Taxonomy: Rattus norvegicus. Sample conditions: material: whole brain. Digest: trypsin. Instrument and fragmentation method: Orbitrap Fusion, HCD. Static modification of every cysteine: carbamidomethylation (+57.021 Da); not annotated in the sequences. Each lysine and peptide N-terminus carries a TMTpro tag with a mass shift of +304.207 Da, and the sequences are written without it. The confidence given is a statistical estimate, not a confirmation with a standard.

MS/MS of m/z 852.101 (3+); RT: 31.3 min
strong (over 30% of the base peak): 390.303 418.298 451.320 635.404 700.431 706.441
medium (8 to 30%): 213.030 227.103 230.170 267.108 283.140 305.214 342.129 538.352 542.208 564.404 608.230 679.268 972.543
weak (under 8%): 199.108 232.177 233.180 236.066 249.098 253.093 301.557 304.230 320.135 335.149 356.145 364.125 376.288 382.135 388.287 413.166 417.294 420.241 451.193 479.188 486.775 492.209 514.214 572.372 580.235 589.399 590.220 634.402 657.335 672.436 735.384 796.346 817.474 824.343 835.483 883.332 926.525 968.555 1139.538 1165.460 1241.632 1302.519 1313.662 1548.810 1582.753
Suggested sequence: LPGQPEEGEPEDHEAPSK, 99%
Modifications: only the fixed ones
Formula: C98[13C]14H174N24[15N]4O39
Bonds covered: 11 of 17
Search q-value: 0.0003
Protein: Cell growth-regulating nucleolar protein (Lyar, Q6AYK5)
Protein positions: 296-313
Residues the ladder does not order: P2-G3, P5-E6, E7-E9, P10-D12
Identified fragments:
mz,ion
418.298,b1
635.404,y3
390.303,a1
700.431,b4
706.441,y4
451.320,y1
305.214,cleaved tag
283.140,PGQ internal
227.103,PE internal
679.268,PEDHEA internal
342.129,PED internal
542.208,PEEGE internal
538.352,y2
267.108,HE internal
608.230,PEDHE internal
972.543,y6
356.145,PEE internal
572.372,b3
253.093,DH internal
672.436,a4
835.483,y5
1241.632,b9
199.108,PE-CO internal
657.335,y9^2+
382.135,EDH internal
479.188,PEDH internal
249.098,HE-H2O internal
413.166,PEEG internal
1313.662,y9
1582.753,b12
817.474,y5-H2O
486.775,y6^2+
926.525,b6
364.125,EDH-H2O internal